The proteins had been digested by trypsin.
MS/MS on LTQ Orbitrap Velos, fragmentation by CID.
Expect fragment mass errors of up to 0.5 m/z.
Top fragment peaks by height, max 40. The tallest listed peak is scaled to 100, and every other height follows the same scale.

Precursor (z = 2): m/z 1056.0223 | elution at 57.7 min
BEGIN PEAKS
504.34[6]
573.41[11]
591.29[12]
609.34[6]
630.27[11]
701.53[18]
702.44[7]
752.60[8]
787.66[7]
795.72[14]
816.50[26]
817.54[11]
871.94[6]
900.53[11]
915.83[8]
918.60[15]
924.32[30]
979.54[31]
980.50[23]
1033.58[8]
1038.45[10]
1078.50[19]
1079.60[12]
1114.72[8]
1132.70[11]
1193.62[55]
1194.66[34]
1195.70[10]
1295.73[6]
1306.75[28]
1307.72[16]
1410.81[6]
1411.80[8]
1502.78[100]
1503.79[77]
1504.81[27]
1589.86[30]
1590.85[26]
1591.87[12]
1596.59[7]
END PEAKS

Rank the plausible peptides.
{"TYSGLSPVIDVYDANNVQR": 0.99}

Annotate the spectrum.
630.27 = y5, 701.53 = y6, 816.50 = y7, 979.54 = y8, 1078.50 = y9, 1193.62 = y10, 1306.75 = y11, 1502.78 = y13, 1589.86 = y14, 795.72 = y14++, 924.32 = y17++, 609.34 = b6, 918.60 = b9, 1033.58 = b10, 1132.70 = b11, 1295.73 = b12, 1410.81 = b13, 504.34 = b5-H2O, 591.29 = b6-H2O, 787.66 = b8-H2O, 900.53 = b9-H2O, 1114.72 = b11-H2O, 702.44 = y6 isotope, 817.54 = y7 isotope, 980.50 = y8 isotope, 1079.60 = y9 isotope, 1194.66 = y10 isotope, 1307.72 = y11 isotope, 1503.79 = y13 isotope, 1590.85 = y14 isotope

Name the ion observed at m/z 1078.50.
m/z 1078.50 is y9: the last 9 residues (VYDANNVQR), charge 1+.

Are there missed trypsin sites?
Missed sites: 0.

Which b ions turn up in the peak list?
b6, b9, b10, b11, b12 and b13.